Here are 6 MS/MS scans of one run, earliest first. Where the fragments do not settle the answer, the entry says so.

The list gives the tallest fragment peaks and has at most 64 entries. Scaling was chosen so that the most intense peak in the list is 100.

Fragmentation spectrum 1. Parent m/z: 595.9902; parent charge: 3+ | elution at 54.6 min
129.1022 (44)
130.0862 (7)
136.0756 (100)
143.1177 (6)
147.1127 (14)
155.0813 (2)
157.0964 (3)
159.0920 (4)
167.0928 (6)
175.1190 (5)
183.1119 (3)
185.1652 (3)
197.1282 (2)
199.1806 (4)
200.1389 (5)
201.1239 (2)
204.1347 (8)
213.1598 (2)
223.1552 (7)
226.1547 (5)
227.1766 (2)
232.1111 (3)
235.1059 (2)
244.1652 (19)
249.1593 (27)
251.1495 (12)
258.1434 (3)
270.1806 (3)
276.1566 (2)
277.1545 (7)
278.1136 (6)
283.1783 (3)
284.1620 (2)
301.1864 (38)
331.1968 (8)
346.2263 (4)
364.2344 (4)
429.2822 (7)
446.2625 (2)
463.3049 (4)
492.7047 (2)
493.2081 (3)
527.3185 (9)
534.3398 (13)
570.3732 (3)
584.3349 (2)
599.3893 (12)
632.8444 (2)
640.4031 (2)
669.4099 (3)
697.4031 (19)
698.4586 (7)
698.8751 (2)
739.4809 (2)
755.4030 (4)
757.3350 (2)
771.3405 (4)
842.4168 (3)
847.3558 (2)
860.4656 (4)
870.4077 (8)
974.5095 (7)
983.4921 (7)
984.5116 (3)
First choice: YLLDQGYH[Carbamidomethyl]VIPVSPK, probability 60% / YLLD[Carbamidomethyl]QGYHVIPVSPK, probability 5%
Positional isomers that this scan does not fully resolve.
Labelled peaks, taking the likeliest candidate:
  129.1022 y1-H2O+
  130.0862 y1-NH3+
  136.0756 imm. Y
  147.1127 y1+
  157.0964 y3-H2O++
  226.1547 y2-H2O+
  244.1652 y2+
  249.1593 a2+
  277.1545 b2+
  284.1620 int. PVS
  331.1968 y3+
  527.3185 y5+
  640.4031 y6+
  755.4030 y13++

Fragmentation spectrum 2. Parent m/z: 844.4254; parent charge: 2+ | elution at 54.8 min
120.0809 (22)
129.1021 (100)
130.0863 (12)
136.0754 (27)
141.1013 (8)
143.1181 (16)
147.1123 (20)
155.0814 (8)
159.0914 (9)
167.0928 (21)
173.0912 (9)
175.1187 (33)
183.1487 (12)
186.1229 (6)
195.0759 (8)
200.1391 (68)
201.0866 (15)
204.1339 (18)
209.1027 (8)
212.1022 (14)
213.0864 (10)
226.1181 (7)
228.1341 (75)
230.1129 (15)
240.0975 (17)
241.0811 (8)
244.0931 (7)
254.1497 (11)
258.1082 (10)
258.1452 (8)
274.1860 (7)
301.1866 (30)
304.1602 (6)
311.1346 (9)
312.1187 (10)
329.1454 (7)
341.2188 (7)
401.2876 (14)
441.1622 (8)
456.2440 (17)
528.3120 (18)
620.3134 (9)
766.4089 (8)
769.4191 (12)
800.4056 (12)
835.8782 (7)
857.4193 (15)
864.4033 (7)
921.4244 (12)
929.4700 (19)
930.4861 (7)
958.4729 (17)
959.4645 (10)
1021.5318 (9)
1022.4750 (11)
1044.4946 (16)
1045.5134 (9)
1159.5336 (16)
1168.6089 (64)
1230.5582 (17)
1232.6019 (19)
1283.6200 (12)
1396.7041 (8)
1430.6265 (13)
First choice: [Carbamidomethyl]-VALDPLTGPM[Oxidation]PYQGR, probability 70%
Labelled peaks:
  129.1021 a1+
  136.0754 imm. Y
  175.1187 y1+
  200.1391 a2+
  228.1341 b2+
  341.2188 b3+
  456.2440 b4+
  620.3134 y5+
  800.4056 y7-CH4SO+
  864.4033 y7+
  921.4244 y8+
  958.4729 y9-CH4SO+
  1022.4750 y9+
  1168.6089 y11-CH4SO+
  1232.6019 y11+

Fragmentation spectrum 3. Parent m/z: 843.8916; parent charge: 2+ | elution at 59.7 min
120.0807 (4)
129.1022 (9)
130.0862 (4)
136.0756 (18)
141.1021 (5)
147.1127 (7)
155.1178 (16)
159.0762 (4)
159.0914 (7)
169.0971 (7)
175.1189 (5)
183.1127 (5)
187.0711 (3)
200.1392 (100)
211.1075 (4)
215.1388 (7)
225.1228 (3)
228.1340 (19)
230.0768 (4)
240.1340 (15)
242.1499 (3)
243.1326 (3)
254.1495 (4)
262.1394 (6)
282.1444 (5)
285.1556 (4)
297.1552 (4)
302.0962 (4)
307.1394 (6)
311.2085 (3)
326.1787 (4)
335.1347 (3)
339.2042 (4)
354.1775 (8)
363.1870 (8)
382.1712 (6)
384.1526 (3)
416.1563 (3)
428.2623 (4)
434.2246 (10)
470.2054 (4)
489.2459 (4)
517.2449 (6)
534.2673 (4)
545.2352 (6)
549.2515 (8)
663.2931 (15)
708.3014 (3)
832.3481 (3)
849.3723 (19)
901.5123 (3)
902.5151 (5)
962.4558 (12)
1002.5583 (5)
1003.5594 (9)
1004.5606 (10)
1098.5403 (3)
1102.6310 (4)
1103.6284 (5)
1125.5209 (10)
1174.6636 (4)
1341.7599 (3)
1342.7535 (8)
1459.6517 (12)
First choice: [Carbamidomethyl]-GLGGGYYLWNDATDK, probability 45%
Labelled peaks:
  129.1022 y1-H2O+
  130.0862 y1-NH3+
  136.0756 imm. Y
  147.1127 y1+
  159.0762 int. DA-CO
  159.0914 imm. W
  187.0711 int. DA
  200.1392 a2+
  228.1340 b2+
  230.0768 int. ND
  262.1394 y2+
  285.1556 b3+
  335.1347 int. GGGY
  363.1870 y3+
  384.1526 int. GYY
  416.1563 int. WND
  434.2246 y4+
  549.2515 y5+
  663.2931 y6+
  832.3481 y7-NH3+
  849.3723 y7+
  962.4558 y8+
  1125.5209 y9+
  1459.6517 y13+

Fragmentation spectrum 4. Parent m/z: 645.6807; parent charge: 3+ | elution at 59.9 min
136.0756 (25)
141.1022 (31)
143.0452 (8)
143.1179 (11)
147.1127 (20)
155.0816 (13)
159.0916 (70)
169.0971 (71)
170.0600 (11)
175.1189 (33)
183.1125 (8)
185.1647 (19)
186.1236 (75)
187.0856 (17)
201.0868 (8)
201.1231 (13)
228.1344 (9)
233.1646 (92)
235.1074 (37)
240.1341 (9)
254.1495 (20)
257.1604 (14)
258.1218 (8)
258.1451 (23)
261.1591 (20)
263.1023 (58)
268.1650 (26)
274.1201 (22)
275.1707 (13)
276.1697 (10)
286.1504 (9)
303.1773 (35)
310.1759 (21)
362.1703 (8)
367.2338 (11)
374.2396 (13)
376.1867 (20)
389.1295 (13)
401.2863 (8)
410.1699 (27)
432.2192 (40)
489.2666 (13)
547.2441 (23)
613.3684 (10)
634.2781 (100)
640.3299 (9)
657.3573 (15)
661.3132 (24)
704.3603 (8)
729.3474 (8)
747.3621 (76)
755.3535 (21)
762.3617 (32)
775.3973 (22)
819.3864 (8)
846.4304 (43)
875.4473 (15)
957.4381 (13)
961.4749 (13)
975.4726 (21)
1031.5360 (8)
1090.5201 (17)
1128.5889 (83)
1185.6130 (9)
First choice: IFDFVK[Carbamidomethyl]PGVITGDDVQK, probability 75%
Labelled peaks:
  147.1127 y1+
  233.1646 a2+
  254.1495 int. PGV
  257.1604 y2-H2O+
  258.1451 y2-NH3+
  261.1591 b2+
  275.1707 y2+
  362.1703 int. DFV
  367.2338 int. PGVI
  374.2396 y3+
  376.1867 b3+
  389.1295 int. TGDD
  410.1699 int. FDF
  489.2666 y4+
  657.3573 y12++
  661.3132 y6+
  762.3617 y7+
  875.4473 y8+
  1031.5360 y10+
  1128.5889 y11+

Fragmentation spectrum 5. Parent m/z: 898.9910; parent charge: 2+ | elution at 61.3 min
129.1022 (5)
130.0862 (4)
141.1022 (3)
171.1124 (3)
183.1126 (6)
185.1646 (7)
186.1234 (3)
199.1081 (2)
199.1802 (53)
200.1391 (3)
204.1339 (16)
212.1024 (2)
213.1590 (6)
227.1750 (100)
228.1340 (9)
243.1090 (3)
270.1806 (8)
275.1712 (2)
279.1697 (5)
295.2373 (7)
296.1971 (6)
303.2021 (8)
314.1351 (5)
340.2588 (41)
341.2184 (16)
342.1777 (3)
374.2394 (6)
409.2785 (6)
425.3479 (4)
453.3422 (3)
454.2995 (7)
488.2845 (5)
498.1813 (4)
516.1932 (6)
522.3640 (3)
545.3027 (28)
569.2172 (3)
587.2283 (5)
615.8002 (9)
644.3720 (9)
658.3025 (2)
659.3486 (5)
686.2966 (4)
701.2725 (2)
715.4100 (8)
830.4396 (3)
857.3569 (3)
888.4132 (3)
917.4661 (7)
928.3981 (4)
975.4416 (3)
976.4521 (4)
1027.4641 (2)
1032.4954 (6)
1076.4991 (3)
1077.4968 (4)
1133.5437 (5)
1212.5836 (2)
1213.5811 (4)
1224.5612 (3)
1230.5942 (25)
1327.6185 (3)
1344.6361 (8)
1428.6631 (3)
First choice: unassigned

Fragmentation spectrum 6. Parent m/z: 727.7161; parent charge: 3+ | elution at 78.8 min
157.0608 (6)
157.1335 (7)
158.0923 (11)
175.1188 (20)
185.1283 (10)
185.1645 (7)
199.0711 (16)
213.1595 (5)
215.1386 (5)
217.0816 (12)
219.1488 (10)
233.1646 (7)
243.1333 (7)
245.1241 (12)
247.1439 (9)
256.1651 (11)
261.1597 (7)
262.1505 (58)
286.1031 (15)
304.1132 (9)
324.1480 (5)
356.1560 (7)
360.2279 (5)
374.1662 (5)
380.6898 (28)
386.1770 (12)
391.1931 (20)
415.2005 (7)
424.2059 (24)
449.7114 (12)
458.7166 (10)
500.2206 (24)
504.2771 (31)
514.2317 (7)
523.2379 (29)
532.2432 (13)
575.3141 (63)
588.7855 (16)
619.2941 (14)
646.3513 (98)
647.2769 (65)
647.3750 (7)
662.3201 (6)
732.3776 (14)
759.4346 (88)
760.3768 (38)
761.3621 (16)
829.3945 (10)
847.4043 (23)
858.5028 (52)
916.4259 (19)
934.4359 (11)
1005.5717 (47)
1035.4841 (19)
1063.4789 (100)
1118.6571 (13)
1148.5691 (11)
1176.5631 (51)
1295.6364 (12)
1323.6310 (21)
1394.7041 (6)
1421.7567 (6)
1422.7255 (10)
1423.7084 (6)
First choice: [Carbamidomethyl]-RGDNFISSELFVLAALESR, probability 65%
Labelled peaks:
  157.1335 int. LA-CO
  158.0923 y1-NH3+
  175.1188 y1+
  185.1283 int. LA
  185.1645 int. VL-CO
  199.0711 int. SE-H2O
  213.1595 int. VL
  215.1386 int. EL-CO
  217.0816 int. SE
  219.1488 int. FV-CO
  233.1646 int. FI-CO
  243.1333 int. EL
  245.1241 y2-NH3+
  247.1439 int. FV
  256.1651 int. LAA
  261.1597 int. FI
  262.1505 y2+
  286.1031 int. SSE-H2O
  304.1132 int. SSE
  324.1480 b5++
  360.2279 int. LFV
  374.1662 y3-NH3+
  380.6898 b6++
  386.1770 b3+
  391.1931 y3+
  415.2005 b7-H2O++
  424.2059 b7++
  458.7166 b8-H2O++
  500.2206 b4+
  504.2771 y4+
  523.2379 b9-H2O++
  532.2432 b9++
  575.3141 y5+
  588.7855 b10++
  646.3513 y6+
  662.3201 b11++
  732.3776 a6+
  759.4346 y7+
  760.3768 b6+
  829.3945 b7-H2O+
  847.4043 b7+
  858.5028 y8+
  916.4259 b8-H2O+
  934.4359 b8+
  1005.5717 y9+
  1035.4841 a9+
  1063.4789 b9+
  1118.6571 y10+
  1148.5691 a10+
  1176.5631 b10+
  1295.6364 a11+
  1323.6310 b11+
  1421.7567 y13+

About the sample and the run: organism=Escherichia coli. Proteins were digested with trypsin. For these measurements the instrument was Q Exactive and fragmentation was done by HCD.